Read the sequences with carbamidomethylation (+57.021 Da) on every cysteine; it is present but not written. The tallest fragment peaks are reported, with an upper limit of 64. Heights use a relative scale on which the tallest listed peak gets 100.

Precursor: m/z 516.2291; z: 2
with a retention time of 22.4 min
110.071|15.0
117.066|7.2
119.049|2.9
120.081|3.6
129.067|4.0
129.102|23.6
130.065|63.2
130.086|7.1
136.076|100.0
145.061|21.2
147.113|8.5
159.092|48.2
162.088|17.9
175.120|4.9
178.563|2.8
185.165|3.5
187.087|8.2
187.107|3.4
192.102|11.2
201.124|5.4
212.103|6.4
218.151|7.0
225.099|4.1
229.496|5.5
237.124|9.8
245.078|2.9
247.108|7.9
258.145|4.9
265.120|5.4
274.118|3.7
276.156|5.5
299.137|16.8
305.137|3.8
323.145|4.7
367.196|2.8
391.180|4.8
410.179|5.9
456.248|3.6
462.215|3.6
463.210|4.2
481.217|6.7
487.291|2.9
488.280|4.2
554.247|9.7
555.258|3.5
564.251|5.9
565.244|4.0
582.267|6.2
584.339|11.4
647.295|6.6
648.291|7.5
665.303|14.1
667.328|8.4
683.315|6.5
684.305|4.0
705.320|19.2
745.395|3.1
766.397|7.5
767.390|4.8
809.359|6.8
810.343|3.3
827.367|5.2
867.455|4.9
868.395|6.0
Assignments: y1+ at 147.113; y2+ at 218.151; y4+ at 462.215; y5+ at 648.291; y6+ at 705.320; y7+ at 868.395; y1-H2O+ at 129.102; y1-NH3+ at 130.086; y2-NH3+ at 201.124; a2+ at 299.137; Imm-Y at 136.076; Imm-W at 159.092
Candidate peptides:
1) YYGWDEAK (99%)
PTMs: none
Calculated monoisotopic mass: 1030.4396 Da
Mass error: +3.9 ppm
Share of listed intensity explained: 40%
Order not fixed by the main ion series: D5-E6

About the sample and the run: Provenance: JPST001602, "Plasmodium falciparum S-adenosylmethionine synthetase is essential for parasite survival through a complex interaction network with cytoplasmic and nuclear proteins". Enzyme used for proteolysis: trypsin. Fragmentation mode: HCD.